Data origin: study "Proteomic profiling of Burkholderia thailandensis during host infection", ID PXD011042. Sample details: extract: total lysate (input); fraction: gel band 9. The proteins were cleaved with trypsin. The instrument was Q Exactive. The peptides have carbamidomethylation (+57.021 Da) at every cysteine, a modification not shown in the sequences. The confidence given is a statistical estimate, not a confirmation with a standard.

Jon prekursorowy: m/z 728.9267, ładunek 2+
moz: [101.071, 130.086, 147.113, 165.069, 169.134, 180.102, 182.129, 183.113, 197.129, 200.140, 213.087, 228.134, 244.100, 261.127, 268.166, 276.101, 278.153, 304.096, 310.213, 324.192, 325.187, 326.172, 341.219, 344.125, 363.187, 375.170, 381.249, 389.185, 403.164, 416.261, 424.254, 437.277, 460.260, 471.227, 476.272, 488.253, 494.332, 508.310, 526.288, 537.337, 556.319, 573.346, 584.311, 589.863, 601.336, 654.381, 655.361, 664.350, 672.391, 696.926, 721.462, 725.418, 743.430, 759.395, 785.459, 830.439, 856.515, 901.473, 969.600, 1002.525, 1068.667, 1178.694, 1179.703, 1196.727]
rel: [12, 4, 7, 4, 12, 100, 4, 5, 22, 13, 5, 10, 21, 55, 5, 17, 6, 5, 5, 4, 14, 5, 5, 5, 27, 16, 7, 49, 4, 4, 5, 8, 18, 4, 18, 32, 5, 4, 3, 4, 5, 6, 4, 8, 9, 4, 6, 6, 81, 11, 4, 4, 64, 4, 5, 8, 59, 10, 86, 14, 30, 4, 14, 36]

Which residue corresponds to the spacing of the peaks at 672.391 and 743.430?
That is a gap of 71.039, so it matches alanine (A) (residue mass 71.037).

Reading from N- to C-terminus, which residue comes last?
That is lysine (K).

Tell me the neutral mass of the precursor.
1455.839 Da, where the mass equals 2 times (m/z − 1.00728).

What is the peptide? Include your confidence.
{"LM[+15.9949]QVLLAPVISEK": "near certain"}

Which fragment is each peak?
101.071 is immonium Q, 130.086 is y1-NH3, 147.113 is y1, 197.129 is b2-CH4SO, 200.140 is int QV-CO, 228.134 is int QV, 261.127 is b2, 268.166 is int APV, 276.101 is int M[+15.9949]Q, 310.213 is int PVI, 325.187 is b3-CH4SO, 341.219 is int QVL, 363.187 is y3, 375.170 is int M[+15.9949]QV, 381.249 is int LAPV, 389.185 is b3, 424.254 is b4-CH4SO, 460.260 is a4, 471.227 is b4-NH3, 476.272 is y4, 488.253 is b4, 526.288 is int PVISE, 537.337 is b5-CH4SO, 573.346 is a5, 584.311 is b5-NH3, 589.863 is y11-H2O++, 601.336 is b5, 654.381 is y6-H2O, 655.361 is y6-NH3, 672.391 is y6, 696.926 is precursor-CH4SO++, 721.462 is b7-CH4SO, 725.418 is y7-H2O, 743.430 is y7, 785.459 is b7, 856.515 is y8, 969.600 is y9, 1068.667 is y10, 1179.703 is y11-NH3, 1196.727 is y11

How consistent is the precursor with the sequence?
Calculated m/z: 728.9258; error: +1.2 ppm.